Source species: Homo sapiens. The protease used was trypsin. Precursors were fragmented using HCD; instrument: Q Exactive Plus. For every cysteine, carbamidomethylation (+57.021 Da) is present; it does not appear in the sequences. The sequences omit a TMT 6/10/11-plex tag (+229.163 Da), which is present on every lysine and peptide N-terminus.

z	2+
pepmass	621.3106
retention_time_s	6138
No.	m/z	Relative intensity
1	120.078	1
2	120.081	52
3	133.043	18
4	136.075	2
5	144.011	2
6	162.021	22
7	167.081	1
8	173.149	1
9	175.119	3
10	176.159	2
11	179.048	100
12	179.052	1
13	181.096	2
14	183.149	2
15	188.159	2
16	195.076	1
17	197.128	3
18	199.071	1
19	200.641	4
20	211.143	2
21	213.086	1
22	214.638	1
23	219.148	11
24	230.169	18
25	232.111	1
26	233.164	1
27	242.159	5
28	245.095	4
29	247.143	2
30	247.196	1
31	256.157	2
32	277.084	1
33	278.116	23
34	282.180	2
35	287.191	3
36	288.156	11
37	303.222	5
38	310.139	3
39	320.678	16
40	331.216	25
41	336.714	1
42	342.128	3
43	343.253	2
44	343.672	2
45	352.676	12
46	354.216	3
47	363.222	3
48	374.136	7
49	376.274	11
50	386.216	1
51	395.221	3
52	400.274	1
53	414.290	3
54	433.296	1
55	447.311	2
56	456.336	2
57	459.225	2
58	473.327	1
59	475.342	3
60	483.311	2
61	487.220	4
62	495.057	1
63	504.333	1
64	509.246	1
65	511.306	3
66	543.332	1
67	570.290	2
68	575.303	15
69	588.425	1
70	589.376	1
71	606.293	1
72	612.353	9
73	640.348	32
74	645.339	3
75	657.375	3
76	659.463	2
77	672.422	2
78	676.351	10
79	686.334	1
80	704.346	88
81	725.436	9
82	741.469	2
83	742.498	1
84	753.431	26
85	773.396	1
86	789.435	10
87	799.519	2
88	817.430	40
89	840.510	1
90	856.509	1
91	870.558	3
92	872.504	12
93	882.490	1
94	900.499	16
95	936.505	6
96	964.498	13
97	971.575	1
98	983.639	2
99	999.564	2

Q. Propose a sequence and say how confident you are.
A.
1. TPM[Oxidation]EIFVC (0.99)

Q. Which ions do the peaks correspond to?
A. imm(F) (120.081), imm(C(cam)) (133.043), y(1) (179.048), internal FV-CO (219.148), cleaved tag (230.169), internal PM[Oxidation] (245.095), internal FV (247.143), internal M[Oxidation]E (277.084), y(2) (278.116), a(1) (303.222), b(1) (331.216), internal PM[Oxidation]E (374.136), a(2) (400.274), internal PM[Oxidation]EI (487.220), b(3)-CH4SO (511.306), b(3) (575.303), b(4)-CH4SO (640.348), a(4) (676.351), b(4)-H2O (686.334), b(4) (704.346), b(5)-CH4SO (753.431), a(5) (789.435), b(5) (817.430), b(6)-CH4SO (900.499), a(6) (936.505), b(6) (964.498), b(7)-CH4SO (999.564)

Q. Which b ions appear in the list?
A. b1, b3, b4, b5 and b6.

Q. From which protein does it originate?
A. Vitamin D-binding protein (GC, Q3MHN5, Bos taurus), residues 303 to 310.

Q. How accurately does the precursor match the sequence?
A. The error is +2.6 ppm, given a calculated m/z of 621.3090.